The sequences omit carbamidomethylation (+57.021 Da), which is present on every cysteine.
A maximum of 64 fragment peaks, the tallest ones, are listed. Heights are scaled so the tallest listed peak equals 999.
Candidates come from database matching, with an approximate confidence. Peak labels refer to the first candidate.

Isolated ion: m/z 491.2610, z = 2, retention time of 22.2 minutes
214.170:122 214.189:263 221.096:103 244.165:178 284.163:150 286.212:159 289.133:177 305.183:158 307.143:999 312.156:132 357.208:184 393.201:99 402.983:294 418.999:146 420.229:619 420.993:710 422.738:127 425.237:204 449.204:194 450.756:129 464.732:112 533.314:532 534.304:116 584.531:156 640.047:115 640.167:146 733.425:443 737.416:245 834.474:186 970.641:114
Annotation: 307.143 = y2 | 420.229 = y3 | 533.314 = y4 | 733.425 = y5 | 449.204 = b3 | 834.474 = y6 | 289.133 = y2-H2O | 221.096 = a2
Interpretation: M[Oxidation]TK[Lactyl]ILCK
Conf.: fairly high
Next best: -
Mods: oxidation on M1 and lactylation on K3
Theoretical neutral mass: 980.5035 Da
Precursor mass error: +4.0 ppm
Cleavages seen: 5 of 6
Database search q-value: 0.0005
Precursor neutral mass: 980.507 Da

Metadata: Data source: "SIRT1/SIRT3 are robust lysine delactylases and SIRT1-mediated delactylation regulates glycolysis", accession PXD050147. The sample was prepared from Homo sapiens. The sample: strain: HepG2; material: cells; health: hepatoblastoma; genotype: wild type; extract: lysine lactylation peptide enrichment (pan anti-Kla). Peptides were generated by digestion with trypsin. The fragmentation method was HCD, and the measurements were made on Q Exactive HF.